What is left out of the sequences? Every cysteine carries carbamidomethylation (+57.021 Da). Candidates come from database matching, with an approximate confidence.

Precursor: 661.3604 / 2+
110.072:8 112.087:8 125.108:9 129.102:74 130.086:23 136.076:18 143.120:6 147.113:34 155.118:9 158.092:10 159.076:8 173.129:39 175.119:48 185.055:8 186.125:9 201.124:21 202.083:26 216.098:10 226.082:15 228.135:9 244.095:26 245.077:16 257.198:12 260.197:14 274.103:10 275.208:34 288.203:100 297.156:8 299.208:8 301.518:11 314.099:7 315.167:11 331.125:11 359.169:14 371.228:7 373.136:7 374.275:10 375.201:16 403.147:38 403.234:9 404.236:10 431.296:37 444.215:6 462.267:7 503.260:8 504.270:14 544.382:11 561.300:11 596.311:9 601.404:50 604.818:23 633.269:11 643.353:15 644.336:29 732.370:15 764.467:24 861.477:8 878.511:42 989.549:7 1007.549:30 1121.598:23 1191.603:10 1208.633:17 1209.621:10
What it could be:
1. LSNENYGIGVKK	99%
Modifications: none
Molecular formula: C58H96N16O19
Precursor error: +1.9 ppm
Bonds covered: 11 of 11
Source protein: Glutamate ABC transporter substrate-binding protein (OGH68_27325, A0ABY6ICR7)
Protein positions: 221-232
Taxon: Streptomyces peucetius
Neutral mass: 1320.706 Da
Stretches of unproven order: none
Marked peaks: y1-18 at 129.102; y1-17 at 130.086; imm(Y) at 136.076; y1 at 147.113; a2 at 173.129; b2 at 201.124; int SN at 202.083; int NE-28 at 216.098; int NE-18 at 226.082; int GIG at 228.135; int NE at 244.095; y2-18 at 257.198; y2 at 275.208; b3-18 at 297.156; b3 at 315.167; int SNE at 331.125; y3 at 374.275; y4 at 431.296; y5 at 544.382; y10(2+) at 561.300; y11-17(2+) at 596.311; y6 at 601.404; y11(2+) at 604.818; y7 at 764.467; y8-17 at 861.477; y8 at 878.511; y9-18 at 989.549; y9 at 1007.549; y10 at 1121.598; y11-17 at 1191.603; y11 at 1208.633

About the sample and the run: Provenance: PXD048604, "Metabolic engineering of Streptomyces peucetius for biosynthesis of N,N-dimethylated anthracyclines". Sample organism: Streptomyces peucetius subsp. caesius. Proteins were subjected to digestion with trypsin. Measured on Q Exactive HF (HCD).